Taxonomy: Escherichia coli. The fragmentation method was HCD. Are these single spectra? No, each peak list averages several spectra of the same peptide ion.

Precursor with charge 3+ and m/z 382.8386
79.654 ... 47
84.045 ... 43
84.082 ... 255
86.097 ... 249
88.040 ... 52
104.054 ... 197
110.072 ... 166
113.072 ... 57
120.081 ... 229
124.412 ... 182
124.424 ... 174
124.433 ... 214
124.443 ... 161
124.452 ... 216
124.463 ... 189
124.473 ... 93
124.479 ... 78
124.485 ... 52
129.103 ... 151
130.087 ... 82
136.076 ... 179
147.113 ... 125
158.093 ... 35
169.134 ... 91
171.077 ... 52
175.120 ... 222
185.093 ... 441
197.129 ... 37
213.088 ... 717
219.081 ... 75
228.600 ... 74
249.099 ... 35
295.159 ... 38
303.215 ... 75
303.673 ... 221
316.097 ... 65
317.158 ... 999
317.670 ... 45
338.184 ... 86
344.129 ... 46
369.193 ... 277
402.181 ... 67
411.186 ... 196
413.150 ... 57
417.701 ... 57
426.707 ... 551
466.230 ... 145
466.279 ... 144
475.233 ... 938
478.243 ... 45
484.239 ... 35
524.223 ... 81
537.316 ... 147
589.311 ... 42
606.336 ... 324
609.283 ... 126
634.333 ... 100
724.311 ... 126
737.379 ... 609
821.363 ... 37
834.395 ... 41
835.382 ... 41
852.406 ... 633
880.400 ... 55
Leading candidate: VPDMS(ph)AYRK (confidence 0.99)
Elemental formula: C46H76N13O17PS; Theoretical neutral mass: 1145.4940 Da; Matched intensity: 56%; Bond coverage: 6 of 8; Species: Escherichia coli; Residues the ladder does not order: D3-S5
Peaks accounted for: 84.082 K-17 immonium | 88.040 D immonium | 104.054 M immonium | 129.103 y1-18 | 130.087 y1-17 | 136.076 Y immonium | 147.113 y1 | 169.134 a2 | 185.093 int. PD-28 | 197.129 b2 | 213.088 int. PD | 303.215 y2 | 303.673 y5-98^2 | 344.129 int. PDM | 369.193 y6-98^2 | 426.707 y7-98^2 | 466.279 y3 | 475.233 y8-98^2 | 524.223 y8^2 | 537.316 y4 | 606.336 y5-98 | 737.379 y6-98 | 852.406 y7-98